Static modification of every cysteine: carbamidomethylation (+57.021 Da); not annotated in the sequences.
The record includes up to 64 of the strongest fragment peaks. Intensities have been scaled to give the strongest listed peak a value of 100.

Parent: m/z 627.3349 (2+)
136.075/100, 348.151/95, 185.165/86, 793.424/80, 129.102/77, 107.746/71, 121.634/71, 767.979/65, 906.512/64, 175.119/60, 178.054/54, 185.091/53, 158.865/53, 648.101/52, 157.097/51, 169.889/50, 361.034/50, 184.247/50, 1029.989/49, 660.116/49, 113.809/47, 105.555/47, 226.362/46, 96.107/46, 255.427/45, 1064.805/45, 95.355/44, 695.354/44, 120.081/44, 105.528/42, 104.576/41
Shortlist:
  SPYIVEVHGPR (0.90)
Elemental formula: C57H88N16O16; Calculated monoisotopic mass: 1252.6564 Da; Precursor error: -0.9 ppm; Matched intensity: 28%; Protein: NmrA-like domain-containing protein (ASPBRDRAFT_436159, A0A1L9U2R2); Location: 205-215; Species: Aspergillus brasiliensis; Measured neutral mass: 1252.655 Da
Assignments:
immonium Y 136.075
a(2) 157.097
y(1) 175.119
b(2) 185.091
b(3) 348.151
y(7) 793.424
y(8) 906.512

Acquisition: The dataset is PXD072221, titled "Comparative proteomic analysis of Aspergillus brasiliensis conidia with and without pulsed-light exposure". Sampled organism(s): Aspergillus brasiliensis CBS 101740. Conditions of this sample: strain: CBS 101740; material: conidia; treatment: pulsed light; dose: 1.24 J/cm2. Digest: trypsin. Instrument = Q Exactive HF.